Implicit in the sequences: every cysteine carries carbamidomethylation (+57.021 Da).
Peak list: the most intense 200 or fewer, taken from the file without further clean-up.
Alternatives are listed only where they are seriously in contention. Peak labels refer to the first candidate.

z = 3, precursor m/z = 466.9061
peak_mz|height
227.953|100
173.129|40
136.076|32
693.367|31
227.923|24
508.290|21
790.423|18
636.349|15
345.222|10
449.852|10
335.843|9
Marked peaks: 345.222 y3 | 508.290 y4 | 636.349 y6 | 693.367 y7 | 790.423 y8 | 173.129 a2 | 136.076 Imm-Y
Putative peptide: SLYASSPGGAYVAR
Conf.: 90%
Modifications: none
Precursor error: +1.8 ppm
Explained intensity: 54%
Bond coverage: 5 of 13
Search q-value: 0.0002
Order not fixed by the main ion series: S1-S6, G9-A10, V12-R14

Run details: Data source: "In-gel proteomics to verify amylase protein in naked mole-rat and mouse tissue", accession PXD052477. Species in the dataset: Mus musculus and Heterocephalus glaber. Sample details: extract: in-gel tryptic digest. Protein digestion was performed with trypsin. Setup: Orbitrap Exploris 480, HCD.